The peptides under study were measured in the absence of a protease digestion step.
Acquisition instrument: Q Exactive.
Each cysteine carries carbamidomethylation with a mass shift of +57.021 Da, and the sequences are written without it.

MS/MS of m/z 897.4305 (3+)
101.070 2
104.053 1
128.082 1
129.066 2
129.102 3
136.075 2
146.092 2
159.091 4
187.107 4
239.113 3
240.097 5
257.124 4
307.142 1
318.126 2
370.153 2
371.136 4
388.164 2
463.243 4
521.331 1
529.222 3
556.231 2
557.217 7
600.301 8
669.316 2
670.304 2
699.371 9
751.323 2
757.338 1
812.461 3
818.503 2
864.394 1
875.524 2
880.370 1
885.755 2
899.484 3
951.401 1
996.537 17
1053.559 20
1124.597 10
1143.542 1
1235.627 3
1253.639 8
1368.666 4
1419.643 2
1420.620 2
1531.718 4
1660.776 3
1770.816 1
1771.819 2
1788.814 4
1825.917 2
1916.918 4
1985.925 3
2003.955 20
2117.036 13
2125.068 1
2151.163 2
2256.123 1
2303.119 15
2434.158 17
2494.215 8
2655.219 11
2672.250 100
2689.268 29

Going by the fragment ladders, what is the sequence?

At charge 3+, a precursor m/z of 897.4305 gives a neutral mass of 2689.270 Da.

For the y series, read from the C-terminus and start from water plus a proton (19.018):
y2 307.142: +288.124 = a gap (could be C(+57.02) + K, in either order)
y3 463.243: +156.101 = R
y4 600.301: +137.058 = H
y5 699.371: +99.070 = V
y6 812.461: +113.090 = L/I
y7 899.484: +87.023 = S
y8 996.537: +97.053 = P
y9 1053.559: +57.022 = G
y10 1124.597: +71.038 = A
y11 1253.639: +129.042 = E
y12 1368.666: +115.027 = D
y13 1531.718: +163.052 = Y
y14 1660.776: +129.058 = E
y16 1916.918: +256.142 = a gap (could be K + Q, in either order)
y17 2003.955: +87.037 = S
y18 2117.036: +113.081 = L/I
y19 2303.119: +186.083 = W
y20 2434.158: +131.039 = M
The whole peptide (MH+) lies 256.12 above the last y ion, matching tentatively Q + Q

Series: b; read from: N-terminus; start: a proton (1.007):
b2 257.124: +256.117 = tentatively Q + Q
b3 388.164: +131.040 = M

The steps fix (256.117 Da)MWLS(256.142 Da)EYDEAGPSLVHR(288.124 Da), where a mass stands for residues that they leave open. L is written for L/I.

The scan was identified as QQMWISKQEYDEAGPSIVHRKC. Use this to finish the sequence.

256.117 = QQ (calculated 256.117)
256.142 = KQ (calculated 256.154)
288.124 = KC(+57.02) (calculated 288.126)
Peptide mass: 2689.274 Da (calculated).

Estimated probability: 0.99
Peak identities:
307.14 → y2
463.24 → y3
600.30 → y4
699.37 → y5
812.46 → y6
899.48 → y7
996.54 → y8
1053.56 → y9
1124.60 → y10
1253.64 → y11
1368.67 → y12
1531.72 → y13
1660.78 → y14
1788.81 → y15
1916.92 → y16
2003.96 → y17
2117.04 → y18
2303.12 → y19
2434.16 → y20
257.12 → b2
388.16 → b3
1235.63 → y11-H2O
1770.82 → y15-H2O
1143.54 → y19-NH3²⁺
239.11 → b2-H2O
240.10 → b2-NH3
370.15 → b3-H2O
371.14 → b3-NH3
556.23 → b4-H2O
557.22 → b4-NH3
669.32 → b5-H2O
670.30 → b5-NH3
757.34 → b6-NH3
1419.64 → b11-H2O
1420.62 → b11-NH3
2494.22 → b21-H2O
101.07 → a1
129.07 → int AG
318.13 → int MW
521.33 → int VHRK
104.05 → imm M
136.08 → imm Y
159.09 → imm W
1771.82 → y15-H2O iso1